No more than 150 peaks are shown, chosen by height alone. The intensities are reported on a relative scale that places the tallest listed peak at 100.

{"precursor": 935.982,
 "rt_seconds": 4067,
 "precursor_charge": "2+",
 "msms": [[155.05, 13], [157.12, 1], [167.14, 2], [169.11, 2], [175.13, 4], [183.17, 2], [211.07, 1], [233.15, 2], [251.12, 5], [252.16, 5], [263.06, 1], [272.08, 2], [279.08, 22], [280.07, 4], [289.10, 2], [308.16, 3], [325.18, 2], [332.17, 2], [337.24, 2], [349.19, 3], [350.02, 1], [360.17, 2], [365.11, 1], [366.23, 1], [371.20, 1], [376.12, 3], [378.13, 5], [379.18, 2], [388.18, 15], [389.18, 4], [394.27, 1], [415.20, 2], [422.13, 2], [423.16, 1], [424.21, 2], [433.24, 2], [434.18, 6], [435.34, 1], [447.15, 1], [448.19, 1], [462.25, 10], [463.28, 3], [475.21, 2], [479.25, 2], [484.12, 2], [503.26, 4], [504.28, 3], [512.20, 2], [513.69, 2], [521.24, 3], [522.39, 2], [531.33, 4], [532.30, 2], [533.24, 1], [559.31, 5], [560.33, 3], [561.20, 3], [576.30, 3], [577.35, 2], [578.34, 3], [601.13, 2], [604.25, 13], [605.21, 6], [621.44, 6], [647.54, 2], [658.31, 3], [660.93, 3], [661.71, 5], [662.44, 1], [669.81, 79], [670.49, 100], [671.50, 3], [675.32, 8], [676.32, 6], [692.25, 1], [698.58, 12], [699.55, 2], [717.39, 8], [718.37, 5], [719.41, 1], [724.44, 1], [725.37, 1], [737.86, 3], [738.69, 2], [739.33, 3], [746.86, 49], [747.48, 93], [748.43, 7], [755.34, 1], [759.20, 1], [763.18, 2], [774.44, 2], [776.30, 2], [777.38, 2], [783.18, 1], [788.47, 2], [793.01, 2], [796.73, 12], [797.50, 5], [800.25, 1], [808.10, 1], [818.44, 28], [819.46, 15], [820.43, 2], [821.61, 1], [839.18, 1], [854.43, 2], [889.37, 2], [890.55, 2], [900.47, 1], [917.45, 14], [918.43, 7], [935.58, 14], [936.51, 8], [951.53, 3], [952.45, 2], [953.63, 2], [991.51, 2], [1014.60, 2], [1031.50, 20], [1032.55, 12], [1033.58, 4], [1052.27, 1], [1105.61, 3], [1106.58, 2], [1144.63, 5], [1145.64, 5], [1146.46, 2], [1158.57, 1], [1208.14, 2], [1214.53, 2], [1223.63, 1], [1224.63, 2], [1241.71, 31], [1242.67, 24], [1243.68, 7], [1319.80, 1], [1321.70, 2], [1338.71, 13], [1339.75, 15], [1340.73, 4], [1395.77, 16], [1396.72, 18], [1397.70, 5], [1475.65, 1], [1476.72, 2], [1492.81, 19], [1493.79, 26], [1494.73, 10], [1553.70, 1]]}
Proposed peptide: YDVPGPPLN(deam)VTITDVNR
Confidence: low, 60%
Next best: YDVPGPPLNVTITDVNR isolated at M+1 (very low, 25%)
Deamidation and a 13C precursor both add about 1 Da.
Assigned peaks under the best match: 175.13 [y1], 388.18 [y3], 503.26 [y4], 604.25 [y5], 717.39 [y6], 818.44 [y7], 917.45 [y8], 1032.55 [y9], 1145.64 [y10], 1242.67 [y11], 1339.75 [y12], 670.49 [y12++], 1396.72 [y13], 1493.79 [y14], 747.48 [y14++], 796.73 [y15++], 279.08 [b2], 378.13 [b3], 475.21 [b4], 1014.60 [y9-H2O], 1224.63 [y11-H2O], 251.12 [a2], 379.18 [b3 13C], 389.18 [y3 13C], 605.21 [y5 13C], 718.37 [y6 13C], 819.46 [y7 13C], 918.43 [y8 13C], 1033.58 [y9 13C], 1146.46 [y10 13C], 1243.68 [y11 13C], 1397.70 [y13 13C], 1494.73 [y14 13C]

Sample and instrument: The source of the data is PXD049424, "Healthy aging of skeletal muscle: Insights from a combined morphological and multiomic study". Biological source: Homo sapiens. The sample: material: skeletal muscle biopsy; clinical group: healthy (no neuromuscular disorder); extract: whole tissue protein lysate, tryptic digest. The proteins underwent trypsin digestion. The instrument was Orbitrap Fusion Lumos, and the fragmentation method was HCD. Fragment m/z values are accurate only to about 0.5.